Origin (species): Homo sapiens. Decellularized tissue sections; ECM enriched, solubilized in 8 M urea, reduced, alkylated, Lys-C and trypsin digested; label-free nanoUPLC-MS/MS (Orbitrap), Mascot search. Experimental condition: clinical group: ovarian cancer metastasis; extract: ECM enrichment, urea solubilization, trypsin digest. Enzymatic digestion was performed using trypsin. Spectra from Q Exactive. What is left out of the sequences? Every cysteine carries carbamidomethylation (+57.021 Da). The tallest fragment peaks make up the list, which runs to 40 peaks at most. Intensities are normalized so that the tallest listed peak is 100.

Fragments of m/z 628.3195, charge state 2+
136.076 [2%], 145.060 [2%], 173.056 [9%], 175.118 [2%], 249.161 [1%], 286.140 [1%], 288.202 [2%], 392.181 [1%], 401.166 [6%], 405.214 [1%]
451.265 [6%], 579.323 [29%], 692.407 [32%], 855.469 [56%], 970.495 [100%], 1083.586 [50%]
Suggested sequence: [Carbamyl]-EIDYIQYLR (prob. 0.90)
Elemental formula: C57H86N14O18; Theoretical neutral mass: 1254.6245 Da; Error: -0.0 ppm; Explained intensity: 100%; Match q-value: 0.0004; Taxon: Homo sapiens; Observed mass: 1254.624 Da
Peak identities:
175.118,y1
288.202,y2
451.265,y3
579.323,y4
692.407,y5
855.469,y6
970.495,y7
1083.586,y8
173.056,b1
286.140,b2
401.166,b3
145.060,a1
392.181,IDY internal
405.214,YIQ internal
136.076,Y immonium